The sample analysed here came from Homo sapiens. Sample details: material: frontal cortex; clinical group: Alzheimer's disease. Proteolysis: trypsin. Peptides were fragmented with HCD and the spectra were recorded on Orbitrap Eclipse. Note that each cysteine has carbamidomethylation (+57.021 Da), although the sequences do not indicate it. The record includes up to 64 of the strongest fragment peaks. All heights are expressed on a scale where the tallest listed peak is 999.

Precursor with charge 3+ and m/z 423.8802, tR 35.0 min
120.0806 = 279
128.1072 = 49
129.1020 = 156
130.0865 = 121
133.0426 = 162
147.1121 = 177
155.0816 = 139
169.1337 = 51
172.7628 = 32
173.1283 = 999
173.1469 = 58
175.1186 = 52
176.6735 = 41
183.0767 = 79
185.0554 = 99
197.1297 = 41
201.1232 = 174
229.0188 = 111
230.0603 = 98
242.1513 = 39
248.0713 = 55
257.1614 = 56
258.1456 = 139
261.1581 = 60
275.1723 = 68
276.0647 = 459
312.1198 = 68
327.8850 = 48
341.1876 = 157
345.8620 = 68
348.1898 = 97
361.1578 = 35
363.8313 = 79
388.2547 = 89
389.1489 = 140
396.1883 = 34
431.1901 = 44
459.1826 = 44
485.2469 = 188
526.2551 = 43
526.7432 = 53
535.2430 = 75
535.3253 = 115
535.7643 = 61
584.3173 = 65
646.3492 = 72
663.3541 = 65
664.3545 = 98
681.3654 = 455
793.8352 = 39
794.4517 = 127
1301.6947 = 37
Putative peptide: SICDLPVHSNK
Reliability: confident, 99%
Modified residues: only the fixed ones
Elemental formula: C53H88N16O18S
Intensity explained: 64%
Bond coverage: 9 of 10
From protein: Matrin-3 (MATR3, P43243)
Protein positions: 294-304
Peak labels: 147.1121 [y(1)], 261.1581 [y(2)], 348.1898 [y(3)], 485.2469 [y(4)], 584.3173 [y(5)], 681.3654 [y(6)], 341.1876 [y(6)^2], 794.4517 [y(7)], 201.1232 [b(2)], 361.1578 [b(3)], 129.1020 [y(1)-H2O], 130.0865 [y(1)-NH3], 663.3541 [y(6)-H2O], 664.3545 [y(6)-NH3], 526.2551 [y(9)-H2O^2], 526.7432 [y(9)-NH3^2], 173.1283 [a(2)], 169.1337 [internal PV-CO], 197.1297 [internal PV], 248.0713 [internal CD-CO], 276.0647 [internal CD], 389.1489 [internal ICD], 133.0426 [imm. C(cam)]